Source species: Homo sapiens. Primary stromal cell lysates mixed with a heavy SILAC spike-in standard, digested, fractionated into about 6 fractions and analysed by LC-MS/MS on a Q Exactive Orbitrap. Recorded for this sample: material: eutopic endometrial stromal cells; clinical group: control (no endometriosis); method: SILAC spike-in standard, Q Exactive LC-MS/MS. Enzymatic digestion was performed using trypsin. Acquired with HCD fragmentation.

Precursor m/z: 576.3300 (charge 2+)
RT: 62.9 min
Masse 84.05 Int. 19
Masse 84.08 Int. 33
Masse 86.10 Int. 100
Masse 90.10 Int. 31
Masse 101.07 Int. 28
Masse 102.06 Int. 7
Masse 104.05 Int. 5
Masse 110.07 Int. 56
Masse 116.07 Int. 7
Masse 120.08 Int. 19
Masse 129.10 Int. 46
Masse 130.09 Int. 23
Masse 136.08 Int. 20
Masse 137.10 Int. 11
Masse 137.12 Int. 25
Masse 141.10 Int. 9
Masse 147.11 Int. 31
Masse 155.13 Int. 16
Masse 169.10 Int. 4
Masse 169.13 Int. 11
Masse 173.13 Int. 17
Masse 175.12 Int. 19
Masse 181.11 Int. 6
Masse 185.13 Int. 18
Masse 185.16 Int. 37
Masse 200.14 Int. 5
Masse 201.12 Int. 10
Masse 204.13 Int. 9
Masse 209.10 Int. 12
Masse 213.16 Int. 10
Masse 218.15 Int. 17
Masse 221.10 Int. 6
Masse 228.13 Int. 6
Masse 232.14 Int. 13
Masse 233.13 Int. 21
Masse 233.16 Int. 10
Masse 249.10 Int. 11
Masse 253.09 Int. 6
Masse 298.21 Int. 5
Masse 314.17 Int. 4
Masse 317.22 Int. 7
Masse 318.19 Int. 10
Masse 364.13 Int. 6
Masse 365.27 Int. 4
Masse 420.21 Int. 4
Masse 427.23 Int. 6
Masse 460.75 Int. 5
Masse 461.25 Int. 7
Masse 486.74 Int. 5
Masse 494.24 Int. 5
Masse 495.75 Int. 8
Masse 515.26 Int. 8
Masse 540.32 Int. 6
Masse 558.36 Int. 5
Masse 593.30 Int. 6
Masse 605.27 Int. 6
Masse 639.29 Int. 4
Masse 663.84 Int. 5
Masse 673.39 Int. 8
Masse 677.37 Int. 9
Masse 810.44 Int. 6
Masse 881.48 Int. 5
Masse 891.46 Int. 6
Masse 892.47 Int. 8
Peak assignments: L/I immonium at 86.10, H immonium at 110.07, y1-H2O at 129.10, a2 at 185.16, K-NH3 immonium at 84.08, y1 at 147.11, Q immonium at 101.07, y1-NH3 at 130.09, Q-NH3 immonium at 84.05, y2 at 218.15, b2 at 213.16, y2-NH3 at 201.12, y6 at 673.39, b4-NH3 at 461.25, y3 at 317.22, b5 at 593.30, y7 at 810.44, y8-H2O++ at 460.75, y2-H2O at 200.14, y5 at 558.36, int(QHDL) at 494.24
Proposed peptide: LVQHDLQVAK picked at isotope +1
Confidence in the match: 0.90
Other contenders: n/a
Chemical formula: C51H87N15O15
Calculated mass: 1149.6506 Da
Matched intensity: 52%
Measured neutral mass: 1150.645 Da (M+1 peak)
Order not fixed by the main ion series: L1-V2, L6-Q7